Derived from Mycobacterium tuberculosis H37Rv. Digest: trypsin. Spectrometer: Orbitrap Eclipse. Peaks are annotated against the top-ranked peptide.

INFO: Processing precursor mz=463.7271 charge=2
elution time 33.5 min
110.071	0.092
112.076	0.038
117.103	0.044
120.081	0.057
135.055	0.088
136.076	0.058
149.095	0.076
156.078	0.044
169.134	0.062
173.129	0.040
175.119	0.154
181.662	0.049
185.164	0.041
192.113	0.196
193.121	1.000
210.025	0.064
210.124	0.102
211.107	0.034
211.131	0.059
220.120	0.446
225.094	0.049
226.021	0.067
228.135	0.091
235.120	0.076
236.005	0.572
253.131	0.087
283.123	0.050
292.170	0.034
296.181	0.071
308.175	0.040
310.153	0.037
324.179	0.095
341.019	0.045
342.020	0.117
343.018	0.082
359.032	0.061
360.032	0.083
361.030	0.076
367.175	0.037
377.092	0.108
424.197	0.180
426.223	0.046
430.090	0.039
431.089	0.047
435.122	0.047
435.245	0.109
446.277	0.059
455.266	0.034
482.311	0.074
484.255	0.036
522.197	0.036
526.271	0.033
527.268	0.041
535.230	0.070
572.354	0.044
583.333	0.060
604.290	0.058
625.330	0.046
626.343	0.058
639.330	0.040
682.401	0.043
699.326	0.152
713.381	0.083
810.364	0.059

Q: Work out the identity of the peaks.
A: 110.071: imm. H, 120.081: imm. F, 156.078: y1, 210.124: b2-H2O, 211.107: b2-NH3, 228.135: b2, 235.120: y2-H2O, 253.131: y2, 310.153: y3, 367.175: y4, 424.197: y5, 535.230: y6-NH3, 699.326: y7, 810.364: y8-NH3

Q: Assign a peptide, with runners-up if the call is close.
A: VQFQGGGPH
Confidence in the match: very strong, 99%